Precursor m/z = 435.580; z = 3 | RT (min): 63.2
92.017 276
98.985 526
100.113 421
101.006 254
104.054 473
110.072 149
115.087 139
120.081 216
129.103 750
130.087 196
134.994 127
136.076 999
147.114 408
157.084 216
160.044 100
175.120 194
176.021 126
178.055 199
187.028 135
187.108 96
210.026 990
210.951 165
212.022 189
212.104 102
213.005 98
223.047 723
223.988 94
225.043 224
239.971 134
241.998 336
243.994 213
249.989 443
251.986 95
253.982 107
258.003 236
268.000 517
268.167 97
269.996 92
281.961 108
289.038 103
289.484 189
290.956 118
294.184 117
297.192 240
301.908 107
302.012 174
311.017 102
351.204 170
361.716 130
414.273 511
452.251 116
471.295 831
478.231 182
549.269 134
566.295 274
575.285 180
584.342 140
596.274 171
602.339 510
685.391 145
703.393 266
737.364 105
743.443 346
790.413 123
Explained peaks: 147.114 [y1] | 471.295 [y5] | 790.413 [y8] | 414.273 [b4] | 703.393 [b7] | 129.103 [y1-H2O] | 130.087 [y1-NH3] | 297.192 [b3-H2O] | 584.342 [b6-H2O] | 685.391 [b7-H2O] | 212.104 [int(GPG)] | 268.167 [int(PGL)] | 104.054 [immonium M]
Assignment: KVSVTSTMGPGLK (99%)
PTMs: none
Chemical formula: C56H101N15O18S
Calculated monoisotopic mass: 1303.7170 Da
Intensity explained: 26%
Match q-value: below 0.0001
Precursor neutral mass: 1303.718 Da
Residues whose order the peaks leave open: K1-V4, S6-T7, G9-L12

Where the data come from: Proteolysis was carried out with trypsin. Mass spectrometer used: Q Exactive.